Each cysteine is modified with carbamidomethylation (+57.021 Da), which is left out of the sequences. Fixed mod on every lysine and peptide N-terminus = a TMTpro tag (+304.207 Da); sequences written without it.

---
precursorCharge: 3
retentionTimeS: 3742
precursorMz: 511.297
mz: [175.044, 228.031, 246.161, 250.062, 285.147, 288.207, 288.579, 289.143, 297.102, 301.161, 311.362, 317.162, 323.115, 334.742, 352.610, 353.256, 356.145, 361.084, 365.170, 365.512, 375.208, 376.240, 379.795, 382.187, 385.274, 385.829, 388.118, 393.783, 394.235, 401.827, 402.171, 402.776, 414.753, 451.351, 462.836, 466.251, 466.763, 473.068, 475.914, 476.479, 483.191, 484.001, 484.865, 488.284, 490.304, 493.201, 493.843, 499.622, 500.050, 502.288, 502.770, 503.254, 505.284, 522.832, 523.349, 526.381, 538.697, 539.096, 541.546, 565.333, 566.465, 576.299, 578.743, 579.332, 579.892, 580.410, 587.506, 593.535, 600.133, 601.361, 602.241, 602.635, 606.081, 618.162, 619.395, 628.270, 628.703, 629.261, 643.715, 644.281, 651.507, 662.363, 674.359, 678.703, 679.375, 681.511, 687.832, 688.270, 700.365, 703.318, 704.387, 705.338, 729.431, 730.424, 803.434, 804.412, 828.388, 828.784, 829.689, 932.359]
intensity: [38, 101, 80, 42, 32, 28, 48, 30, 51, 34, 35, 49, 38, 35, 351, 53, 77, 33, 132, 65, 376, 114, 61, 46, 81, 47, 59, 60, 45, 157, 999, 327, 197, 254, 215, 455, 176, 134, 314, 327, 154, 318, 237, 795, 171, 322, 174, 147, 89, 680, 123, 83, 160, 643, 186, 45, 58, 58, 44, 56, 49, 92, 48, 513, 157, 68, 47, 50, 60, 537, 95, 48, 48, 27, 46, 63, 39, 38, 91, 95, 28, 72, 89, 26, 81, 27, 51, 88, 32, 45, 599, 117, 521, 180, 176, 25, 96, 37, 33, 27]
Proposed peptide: AEAQVQLIEAR - 99%
Chemical formula: C60[13C]7H115N17[15N]2O21 | Bond coverage: 8 of 10 | Organism: Streptomyces formicae
Fragment ions: y(4) (488.284); b(4) (704.387); y(5) (601.361); y(6) (729.431); y(3) (375.208); y(7)^2 (414.753); y(6) M+1 (730.424); b(5) (803.434); b(2) (505.284); b(1) (376.240); y(2) (246.161)

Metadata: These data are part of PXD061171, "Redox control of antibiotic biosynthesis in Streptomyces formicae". Source organism: Streptomyces formicae. Sample details: material: whole-cell biomass; medium: SFM agar; time: 5 days growth. Proteins were subjected to digestion with trypsin. Fragmentation: CID; instrument: Orbitrap Eclipse.